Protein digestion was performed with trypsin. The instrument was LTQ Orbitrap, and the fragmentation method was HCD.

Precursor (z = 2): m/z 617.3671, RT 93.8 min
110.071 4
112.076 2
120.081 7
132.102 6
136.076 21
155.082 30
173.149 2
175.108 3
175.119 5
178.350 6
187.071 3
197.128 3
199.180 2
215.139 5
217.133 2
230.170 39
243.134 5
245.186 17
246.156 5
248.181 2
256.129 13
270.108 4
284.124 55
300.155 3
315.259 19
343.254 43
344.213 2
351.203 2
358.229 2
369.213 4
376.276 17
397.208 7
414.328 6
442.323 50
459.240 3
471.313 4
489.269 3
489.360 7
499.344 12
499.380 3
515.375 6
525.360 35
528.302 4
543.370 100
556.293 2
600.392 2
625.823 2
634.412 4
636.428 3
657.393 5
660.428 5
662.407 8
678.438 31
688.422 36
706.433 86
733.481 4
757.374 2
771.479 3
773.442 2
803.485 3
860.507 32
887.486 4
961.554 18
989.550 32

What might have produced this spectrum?
(tmt)-IVTYPGELL
Conf.: 0.99

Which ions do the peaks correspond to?
543.37 -> b3, 706.43 -> b4, 284.12 -> internal-PGE, 442.32 -> b2, 343.25 -> b1, 230.17 -> intact tag, 688.42 -> b4-18, 525.36 -> b3-18, 989.55 -> b7, 860.51 -> b6, 678.44 -> a4, 155.08 -> internal-PG, 136.08 -> immonium Y, 315.26 -> a1, 961.55 -> a7, 245.19 -> y2, 397.21 -> internal-PGEL, 414.33 -> a2, 132.10 -> y1, 515.38 -> a3, 215.14 -> internal-EL-28, 243.13 -> internal-EL, 528.30 -> y5, 300.16 -> internal-GEL, 187.07 -> internal-GE, 803.49 -> b5

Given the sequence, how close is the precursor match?
Error in ppm: -1.8 (calculated m/z 617.3682).